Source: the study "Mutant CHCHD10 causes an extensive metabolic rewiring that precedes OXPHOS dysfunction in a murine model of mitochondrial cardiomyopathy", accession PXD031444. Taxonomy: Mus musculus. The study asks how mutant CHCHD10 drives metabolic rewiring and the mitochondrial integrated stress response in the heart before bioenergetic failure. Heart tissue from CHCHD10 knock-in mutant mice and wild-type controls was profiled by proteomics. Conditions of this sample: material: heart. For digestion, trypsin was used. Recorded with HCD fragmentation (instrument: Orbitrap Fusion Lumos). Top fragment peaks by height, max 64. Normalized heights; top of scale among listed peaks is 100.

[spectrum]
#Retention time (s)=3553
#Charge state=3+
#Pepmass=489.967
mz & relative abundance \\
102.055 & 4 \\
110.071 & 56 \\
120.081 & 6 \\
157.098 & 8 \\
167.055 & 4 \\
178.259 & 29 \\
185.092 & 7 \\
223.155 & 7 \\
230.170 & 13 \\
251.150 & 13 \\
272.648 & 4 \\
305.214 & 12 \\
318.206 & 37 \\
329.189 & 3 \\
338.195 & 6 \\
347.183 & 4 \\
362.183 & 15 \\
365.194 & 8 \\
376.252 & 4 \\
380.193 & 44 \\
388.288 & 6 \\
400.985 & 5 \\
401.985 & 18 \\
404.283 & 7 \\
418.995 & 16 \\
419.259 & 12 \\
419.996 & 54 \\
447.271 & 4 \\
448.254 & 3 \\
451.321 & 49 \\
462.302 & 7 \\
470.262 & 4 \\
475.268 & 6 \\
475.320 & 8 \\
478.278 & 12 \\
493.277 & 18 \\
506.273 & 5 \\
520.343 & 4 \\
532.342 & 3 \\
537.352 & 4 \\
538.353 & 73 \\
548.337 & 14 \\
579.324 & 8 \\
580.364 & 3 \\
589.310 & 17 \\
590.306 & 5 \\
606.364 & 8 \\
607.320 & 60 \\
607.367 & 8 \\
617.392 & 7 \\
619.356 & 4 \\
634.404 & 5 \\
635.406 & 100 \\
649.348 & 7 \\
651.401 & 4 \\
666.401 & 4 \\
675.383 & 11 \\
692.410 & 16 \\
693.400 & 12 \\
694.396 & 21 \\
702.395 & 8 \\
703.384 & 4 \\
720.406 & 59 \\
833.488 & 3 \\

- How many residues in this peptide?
  It contains 10 residues.

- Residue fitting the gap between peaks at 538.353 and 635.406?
  The gap is 97.053, which matches proline (P), residue mass 97.053.

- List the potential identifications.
  ELHINLIPSK[TMTpro] (almost certain, 99%)

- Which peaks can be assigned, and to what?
  451.321 → y1
538.353 → y2
635.406 → y3
318.206 → y3 2+
380.193 → b3
493.277 → b4
607.320 → b5
720.406 → b6
833.488 → b7
520.343 → y2-H2O
617.392 → y3-H2O
362.183 → b3-H2O
475.268 → b4-H2O
589.310 → b5-H2O
702.395 → b6-H2O
703.384 → b6-NH3
102.055 → a1
579.324 → a5
692.410 → a6
157.098 → internal PS-CO
185.092 → internal PS
223.155 → internal LH-CO
251.150 → internal LH
365.194 → internal HIN
478.278 → internal LHIN
110.071 → imm(H)
305.214 → tag ion

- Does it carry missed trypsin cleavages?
  None.

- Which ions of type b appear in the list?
  b3, b4, b5, b6 and b7.